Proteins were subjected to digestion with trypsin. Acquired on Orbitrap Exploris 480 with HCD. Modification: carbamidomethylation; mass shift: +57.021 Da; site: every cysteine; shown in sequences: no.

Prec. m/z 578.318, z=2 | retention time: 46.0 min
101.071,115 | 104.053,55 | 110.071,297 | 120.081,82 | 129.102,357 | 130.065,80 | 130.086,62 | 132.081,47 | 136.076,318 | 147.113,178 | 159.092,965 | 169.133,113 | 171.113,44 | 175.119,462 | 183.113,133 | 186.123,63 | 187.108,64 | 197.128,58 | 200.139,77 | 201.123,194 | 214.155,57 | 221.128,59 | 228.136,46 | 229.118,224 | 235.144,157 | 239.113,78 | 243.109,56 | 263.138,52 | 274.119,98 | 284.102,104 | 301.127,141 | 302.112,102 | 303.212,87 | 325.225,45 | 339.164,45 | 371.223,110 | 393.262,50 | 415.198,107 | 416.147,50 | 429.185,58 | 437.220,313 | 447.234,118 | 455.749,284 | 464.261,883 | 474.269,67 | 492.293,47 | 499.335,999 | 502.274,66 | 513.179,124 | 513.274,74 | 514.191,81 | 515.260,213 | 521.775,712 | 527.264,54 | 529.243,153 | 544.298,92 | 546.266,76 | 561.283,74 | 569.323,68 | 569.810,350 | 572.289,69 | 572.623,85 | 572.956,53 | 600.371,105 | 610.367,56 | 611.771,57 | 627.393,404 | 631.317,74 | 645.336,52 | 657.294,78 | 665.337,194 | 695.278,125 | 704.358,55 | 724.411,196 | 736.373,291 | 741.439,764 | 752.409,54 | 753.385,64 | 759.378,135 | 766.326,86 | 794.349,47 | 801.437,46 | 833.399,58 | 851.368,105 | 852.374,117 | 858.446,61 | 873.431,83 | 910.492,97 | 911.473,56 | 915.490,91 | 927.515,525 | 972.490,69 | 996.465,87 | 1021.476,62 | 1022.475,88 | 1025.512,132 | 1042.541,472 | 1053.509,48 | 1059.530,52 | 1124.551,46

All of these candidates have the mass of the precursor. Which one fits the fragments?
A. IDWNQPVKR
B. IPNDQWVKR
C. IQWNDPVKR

Answer A: IDWNQPVKR. The b and y ions that match come to 14 for A, 4 for B and 6 for C.

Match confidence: 0.99
Marked peaks: 101.071 = imm Q; 159.092 = imm W; 169.133 = internal-PV-CO; 175.119 = y1; 197.128 = internal-PV; 201.123 = a2; 229.118 = b2; 243.109 = internal-NQ; 274.119 = internal-DW-CO; 302.112 = internal-DW; 303.212 = y2; 325.225 = internal-PVK; 371.223 = y6 2+; 415.198 = b3; 429.185 = internal-WNQ; 455.749 = y7-NH3 2+; 464.261 = y7 2+; 499.335 = y4; 521.775 = y8 2+; 529.243 = b4; 610.367 = y5-NH3; 627.393 = y5; 657.294 = b5; 724.411 = y6-NH3; 741.439 = y6; 910.492 = y7-NH3; 927.515 = y7; 1025.512 = y8-NH3; 1042.541 = y8
Likely interfering peptide: HGASCPVGLGVSCSADR, 3+, precursor 577.26. Ions: 695.278 = y6; 766.326 = b8; 794.349 = y7; 851.368 = y8; 1021.476 = y10